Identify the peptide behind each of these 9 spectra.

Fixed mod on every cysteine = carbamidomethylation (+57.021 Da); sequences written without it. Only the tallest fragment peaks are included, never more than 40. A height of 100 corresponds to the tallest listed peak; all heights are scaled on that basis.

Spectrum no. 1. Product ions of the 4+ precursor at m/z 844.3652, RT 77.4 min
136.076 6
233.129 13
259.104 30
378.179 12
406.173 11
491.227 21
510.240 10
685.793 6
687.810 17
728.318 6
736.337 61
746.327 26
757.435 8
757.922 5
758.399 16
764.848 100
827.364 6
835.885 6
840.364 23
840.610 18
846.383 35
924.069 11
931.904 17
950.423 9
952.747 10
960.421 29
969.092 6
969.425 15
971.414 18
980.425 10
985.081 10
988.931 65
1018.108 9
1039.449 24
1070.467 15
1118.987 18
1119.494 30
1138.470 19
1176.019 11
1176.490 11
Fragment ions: 687.810 is y_15++, 736.337 is y_16++, 491.227 is y_16+++, 764.848 is y_17++, 510.240 is y_17+++, 846.383 is y_18++, 931.904 is y_20++, 960.421 is y_21++, 988.931 is y_22++, 1070.467 is y_23++, 1118.987 is y_24++, 746.327 is y_24+++, 1176.019 is y_26++, 971.414 is y_31+++, 1039.449 is y_33+++, 259.104 is b_3, 406.173 is b_4, 1138.470 is b_12, 980.425 is y_22-NH3++, 378.179 is a_4, 136.076 is Y immonium, 1119.494 is y_24++ 13C
Candidate peptides:
#1 SGNFGGSRNM[+15.9949]GGPYGGGNYGPGGSGGSGGYGGRSRY - probable, 90%
Mods: oxidation on M10; Matched intensity: 76%; Protein's organism: Homo sapiens; Order taken from the database: S1-N3, G6-M10, G17-N18, G22-Y36

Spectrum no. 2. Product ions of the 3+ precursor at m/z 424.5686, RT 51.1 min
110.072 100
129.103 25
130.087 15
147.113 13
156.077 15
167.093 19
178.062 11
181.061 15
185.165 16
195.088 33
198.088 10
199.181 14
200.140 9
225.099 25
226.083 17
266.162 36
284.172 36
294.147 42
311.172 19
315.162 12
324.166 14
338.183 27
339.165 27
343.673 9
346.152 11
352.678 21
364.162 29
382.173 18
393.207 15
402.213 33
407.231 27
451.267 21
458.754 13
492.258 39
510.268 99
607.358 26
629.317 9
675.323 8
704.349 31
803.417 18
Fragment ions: 147.113 is y_1, 284.172 is y_2, 510.268 is y_4, 324.166 is y_5++, 704.349 is y_6, 352.678 is y_6++, 803.417 is y_7, 402.213 is y_7++, 458.754 is y_8++, 129.103 is y_1-H2O, 130.087 is y_1-NH3, 266.162 is y_2-H2O, 492.258 is y_4-H2O, 629.317 is y_5-H2O, 315.162 is y_5-H2O++, 343.673 is y_6-H2O++, 393.207 is y_7-H2O++, 225.099 is b_2-H2O, 226.083 is b_2-NH3, 338.183 is b_3-H2O, 339.165 is b_3-NH3, 451.267 is b_4-H2O, 607.358 is b_6-H2O, 167.093 is GH-CO internal, 195.088 is GH internal, 346.152 is HPE-H2O internal, 364.162 is HPE internal, 110.072 is H immonium
Candidate peptides:
#1 QNLLVGHPEHK - confident, 99%
Mods: none; Matched intensity: 79%; Protein's organism: Homo sapiens; Order taken from the database: Q1-L3, P8-E9

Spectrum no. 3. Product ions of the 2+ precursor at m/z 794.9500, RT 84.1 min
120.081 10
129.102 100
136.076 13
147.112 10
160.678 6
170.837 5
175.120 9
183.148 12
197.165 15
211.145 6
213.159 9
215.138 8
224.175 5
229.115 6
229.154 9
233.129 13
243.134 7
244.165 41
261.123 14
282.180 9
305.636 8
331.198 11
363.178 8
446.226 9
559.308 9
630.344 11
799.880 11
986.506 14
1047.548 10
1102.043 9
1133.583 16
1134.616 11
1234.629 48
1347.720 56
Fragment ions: 147.112 is y_1, 244.165 is y_2, 331.198 is y_3, 446.226 is y_4, 559.308 is y_5, 630.344 is y_6, 986.506 is y_9, 1133.583 is y_10, 1234.629 is y_11, 1347.720 is y_12, 129.102 is y_1-H2O, 224.175 is b_2-H2O, 215.138 is LT internal, 120.081 is F immonium
Candidate peptides:
#1 KILTFDQLALDSPK - confident, 99%
Mods: none; Matched intensity: 65%; Protein's organism: Homo sapiens; Order taken from the database: K1-I2, D6-L8

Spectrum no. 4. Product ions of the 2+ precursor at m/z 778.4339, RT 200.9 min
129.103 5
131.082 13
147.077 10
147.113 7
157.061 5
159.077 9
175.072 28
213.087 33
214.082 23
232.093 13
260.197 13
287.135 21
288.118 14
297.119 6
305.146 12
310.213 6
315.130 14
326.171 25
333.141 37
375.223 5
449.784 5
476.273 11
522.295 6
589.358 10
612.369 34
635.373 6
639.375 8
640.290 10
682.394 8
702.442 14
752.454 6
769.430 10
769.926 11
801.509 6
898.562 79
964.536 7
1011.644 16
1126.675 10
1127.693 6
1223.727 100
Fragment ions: 147.113 is y_1, 260.197 is y_2, 375.223 is y_3, 476.273 is y_4, 589.358 is y_5, 702.442 is y_6, 801.509 is y_7, 898.562 is y_8, 449.784 is y_8++, 1011.644 is y_9, 1126.675 is y_10, 1223.727 is y_11, 612.369 is y_11++, 175.072 is b_2, 232.093 is b_3, 333.141 is b_4, 129.103 is y_1-H2O, 682.394 is y_13-H2O++, 157.061 is b_2-H2O, 214.082 is b_3-H2O, 315.130 is b_4-H2O, 640.290 is b_7-H2O, 147.077 is a_2, 305.146 is a_4, 769.430 is prec-H2O++, 769.926 is prec-NH3++, 131.082 is GT-CO internal, 159.077 is GT internal, 213.087 is PD internal, 310.213 is LPV internal, 326.171 is PDL internal, 522.295 is PDLPV internal, 635.373 is PDLPVL internal, 639.375 is PVLLTD internal
Candidate peptides:
#1 SSGTPDLPVLLTDLK - confident, 99%
Mods: none; Matched intensity: 91%; Protein's organism: Homo sapiens; Order taken from the database: none

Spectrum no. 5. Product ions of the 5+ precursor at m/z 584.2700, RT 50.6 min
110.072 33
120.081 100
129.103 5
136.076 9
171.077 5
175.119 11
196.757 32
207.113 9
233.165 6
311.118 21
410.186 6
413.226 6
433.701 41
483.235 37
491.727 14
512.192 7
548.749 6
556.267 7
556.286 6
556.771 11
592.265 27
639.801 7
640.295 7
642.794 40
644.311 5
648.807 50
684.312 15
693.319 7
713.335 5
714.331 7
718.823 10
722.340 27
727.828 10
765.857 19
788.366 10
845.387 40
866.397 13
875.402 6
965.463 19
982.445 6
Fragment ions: 175.119 is y_1, 413.226 is y_3, 644.311 is y_6, 788.366 is y_8, 845.387 is y_9, 982.445 is y_10, 491.727 is y_10++, 548.749 is y_11++, 592.265 is y_12++, 648.807 is y_13++, 722.340 is y_14++, 765.857 is y_15++, 483.235 is y_4-NH3, 713.335 is y_7-H2O, 639.801 is y_13-H2O++, 640.295 is y_13-NH3++, 110.072 is H immonium, 120.081 is F immonium
Candidate peptides:
#1 [+42.0106]-M[+15.9949]HVGRGGDVFGDTSFLSNHGGSSGSTHR - probable, 90%
Mods: acetylation on the N-terminus and oxidation on M1; Matched intensity: 59%; Protein's organism: Homo sapiens; Order taken from the database: M1-T13, G21-S22, S23-S25, T26-H27

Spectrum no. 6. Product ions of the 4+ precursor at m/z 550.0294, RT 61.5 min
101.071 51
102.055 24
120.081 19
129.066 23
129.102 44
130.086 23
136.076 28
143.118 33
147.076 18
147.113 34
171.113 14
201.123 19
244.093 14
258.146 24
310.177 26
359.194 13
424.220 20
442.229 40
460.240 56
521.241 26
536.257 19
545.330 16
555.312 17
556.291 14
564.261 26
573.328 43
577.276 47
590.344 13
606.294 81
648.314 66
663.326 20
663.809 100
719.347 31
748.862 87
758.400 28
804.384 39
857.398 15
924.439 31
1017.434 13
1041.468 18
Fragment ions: 147.113 is y_1, 310.177 is y_2, 1041.468 is y_8, 521.241 is y_8++, 606.294 is y_10++, 663.809 is y_11++, 748.862 is y_13++, 258.146 is b_2, 359.194 is b_3, 460.240 is b_4, 573.328 is b_5, 758.400 is b_7, 129.102 is y_1-H2O, 130.086 is y_1-NH3, 147.076 is y_2-NH3++, 804.384 is y_14-NH3++, 442.229 is b_4-H2O, 555.312 is b_5-H2O, 556.291 is b_5-NH3, 545.330 is a_5, 143.118 is GL-CO internal, 171.113 is GL internal, 201.123 is LS internal, 101.071 is Q immonium, 102.055 is E immonium, 136.076 is Y immonium
Candidate peptides:
#1 KETTIQGLDGLSERCAQYK - confident, 99%
Mods: only the fixed ones; Matched intensity: 72%; Protein's organism: Homo sapiens; Order taken from the database: K1-E2, G10-L11, S12-Q17

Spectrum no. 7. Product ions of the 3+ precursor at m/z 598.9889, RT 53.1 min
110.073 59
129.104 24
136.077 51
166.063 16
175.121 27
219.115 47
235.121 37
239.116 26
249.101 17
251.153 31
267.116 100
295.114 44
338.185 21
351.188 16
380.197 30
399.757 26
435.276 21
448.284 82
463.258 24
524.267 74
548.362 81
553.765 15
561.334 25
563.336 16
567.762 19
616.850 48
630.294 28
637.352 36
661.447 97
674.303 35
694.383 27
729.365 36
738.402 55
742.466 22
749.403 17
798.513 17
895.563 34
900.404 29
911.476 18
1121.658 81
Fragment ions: 175.121 is y_1, 435.276 is y_3, 548.362 is y_4, 661.447 is y_5, 798.513 is y_6, 399.757 is y_6++, 895.563 is y_7, 448.284 is y_7++, 1121.658 is y_9, 561.334 is y_9++, 694.383 is y_11++, 463.258 is y_11+++, 295.114 is b_2, 674.303 is b_5, 900.404 is b_7, 567.762 is b_9++, 616.850 is y_10-H2O++, 267.116 is a_2, 235.121 is PH internal, 251.153 is IH internal, 380.197 is IHE internal, 110.073 is H immonium, 136.077 is Y immonium
Candidate peptides:
#1 YMIHEPEPHILLFR - confident, 99%
Mods: none; Matched intensity: 68%; Order taken from the database: Y1-M2, H4-E5, P6-E7, L12-F13

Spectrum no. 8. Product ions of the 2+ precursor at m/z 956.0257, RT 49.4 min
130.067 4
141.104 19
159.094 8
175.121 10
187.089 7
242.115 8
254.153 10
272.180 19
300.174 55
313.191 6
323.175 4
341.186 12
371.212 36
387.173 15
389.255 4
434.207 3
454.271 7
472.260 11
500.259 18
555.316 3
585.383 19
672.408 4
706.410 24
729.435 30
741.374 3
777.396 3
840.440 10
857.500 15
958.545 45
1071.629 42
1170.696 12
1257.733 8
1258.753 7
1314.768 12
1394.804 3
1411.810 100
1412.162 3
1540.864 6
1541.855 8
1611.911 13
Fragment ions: 175.121 is y_1, 389.255 is y_3, 585.383 is y_5, 672.408 is y_6, 729.435 is y_7, 857.500 is y_8, 958.545 is y_9, 1071.629 is y_10, 1170.696 is y_11, 1257.733 is y_12, 1314.768 is y_13, 1411.810 is y_14, 706.410 is y_14++, 1540.864 is y_15, 300.174 is b_2, 371.212 is b_3, 500.259 is b_4, 741.374 is b_7, 840.440 is b_8, 272.180 is a_2, 472.260 is a_4, 242.115 is PGS internal, 341.186 is PGSV internal, 387.173 is WAE internal, 454.271 is PGSVI internal, 159.094 is W immonium, 1541.855 is y_15 13C
Candidate peptides:
#1 LWAEPGSVITQGSPVTLR - confident, 99%
Mods: none; Matched intensity: 86%; Order taken from the database: L1-W2, P14-V15, T16-L17

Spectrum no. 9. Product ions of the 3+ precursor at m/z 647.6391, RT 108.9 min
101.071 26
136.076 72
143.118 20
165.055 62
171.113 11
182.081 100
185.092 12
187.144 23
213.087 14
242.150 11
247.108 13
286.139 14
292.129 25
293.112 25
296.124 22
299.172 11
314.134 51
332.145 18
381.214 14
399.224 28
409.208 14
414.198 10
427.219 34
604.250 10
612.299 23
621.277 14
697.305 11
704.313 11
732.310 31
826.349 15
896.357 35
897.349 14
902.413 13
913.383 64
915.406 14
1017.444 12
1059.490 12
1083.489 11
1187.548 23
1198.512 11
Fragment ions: 182.081 is y_1, 697.305 is y_5, 826.349 is y_6, 913.383 is y_7, 1083.489 is y_9, 1198.512 is y_10, 332.145 is b_3, 292.129 is y_2-H2O, 293.112 is y_2-NH3, 896.357 is y_7-NH3, 213.087 is b_2-H2O, 314.134 is b_3-H2O, 427.219 is b_4-H2O, 612.299 is b_6-H2O, 143.118 is GL-CO internal, 171.113 is GL internal, 242.150 is IQ internal, 286.139 is GLD internal, 299.172 is IQG internal, 399.224 is LDGL internal, 414.198 is QGLD internal, 101.071 is Q immonium, 136.076 is Y immonium
Candidate peptides:
#1 ETTIQGLDGLSERCAQY - probable, 90%
Mods: only the fixed ones; Matched intensity: 67%; Protein's organism: Homo sapiens; Order taken from the database: E1-T3, I4-L7, G9-L10, R13-Q16

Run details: Derived from Homo sapiens. Tandem mass spectra were obtained by HCD.